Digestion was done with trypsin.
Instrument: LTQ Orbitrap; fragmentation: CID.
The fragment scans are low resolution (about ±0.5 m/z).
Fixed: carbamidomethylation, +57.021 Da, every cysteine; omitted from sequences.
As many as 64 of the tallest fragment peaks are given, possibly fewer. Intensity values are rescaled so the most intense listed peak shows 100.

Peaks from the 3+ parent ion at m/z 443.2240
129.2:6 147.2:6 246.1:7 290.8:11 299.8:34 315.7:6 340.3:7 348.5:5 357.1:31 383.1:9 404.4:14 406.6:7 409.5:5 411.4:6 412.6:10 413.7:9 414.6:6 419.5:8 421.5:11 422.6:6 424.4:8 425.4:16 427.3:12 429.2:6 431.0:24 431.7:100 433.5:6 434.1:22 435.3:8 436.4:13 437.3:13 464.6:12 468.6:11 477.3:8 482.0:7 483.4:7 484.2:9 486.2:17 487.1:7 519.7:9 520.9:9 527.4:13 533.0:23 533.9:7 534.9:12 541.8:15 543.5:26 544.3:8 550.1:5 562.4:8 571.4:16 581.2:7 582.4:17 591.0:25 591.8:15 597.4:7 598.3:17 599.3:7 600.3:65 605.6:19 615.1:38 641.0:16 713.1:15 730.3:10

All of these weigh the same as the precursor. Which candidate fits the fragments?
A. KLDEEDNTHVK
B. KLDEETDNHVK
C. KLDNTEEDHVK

A: KLDEEDNTHVK. Matched b and y ions: 17 for A, 12 for B and 10 for C.

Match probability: 0.99
Explained peaks:
y2 246.1
y5^2 299.8
b3 or y6^2 357.1
y3 383.1
y7^2 421.5
y4 484.2
b4 or y8^2 486.2
b9^2 541.8
y9^2 543.5
y5 598.3
y5 13C 599.3
y10^2 600.3
b5 615.1
y6 713.1
b6 730.3